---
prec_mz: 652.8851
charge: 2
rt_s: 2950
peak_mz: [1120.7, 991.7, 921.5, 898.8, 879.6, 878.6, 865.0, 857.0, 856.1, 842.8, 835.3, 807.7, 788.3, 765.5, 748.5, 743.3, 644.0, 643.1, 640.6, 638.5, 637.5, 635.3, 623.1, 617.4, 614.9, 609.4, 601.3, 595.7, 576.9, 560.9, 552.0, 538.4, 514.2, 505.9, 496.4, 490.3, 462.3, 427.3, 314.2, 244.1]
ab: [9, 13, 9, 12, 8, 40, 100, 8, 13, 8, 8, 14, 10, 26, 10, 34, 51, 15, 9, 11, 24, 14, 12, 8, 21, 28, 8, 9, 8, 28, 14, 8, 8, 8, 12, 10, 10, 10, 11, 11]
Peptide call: ALEILQFTNKK [very strong, 99%]
Modifications: none
Chemical formula: C60H101N15O17
Intensity explained: 43%
Bonds covered: 7 of 10
Source protein: Large ribosomal subunit protein uL22 (rplV, A0A1E7YTX1)
Observed mass: 1303.756 Da
Residues the ladder does not order: T8-K11
Ion assignments:
490.3: y4
637.5: y5
765.5: y6
878.6: y7
991.7: y8
496.4: y8 2+
1120.7: y9
560.9: y9 2+
617.4: y10 2+
314.2: b3
427.3: b4
748.5: y6-NH3
552.0: y9-H2O 2+
644.0: p-H2O 2+
638.5: y5 isotope
879.6: y7 isotope

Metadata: The sample material stems from Acidithiobacillus caldus. Experimental condition: strain: DSM 8584; genome: GCF_000175575.2; setting: axenic continuous culture, 38 °C; medium: Mackintosh basal salt medium with 5 mM potassium tetrathionate, pH 2.0. Digestion of the proteins employed trypsin. Instrument: LTQ Orbitrap Elite; fragmentation: CID. Low-resolution MS/MS; allow 0.5 m/z on fragment masses.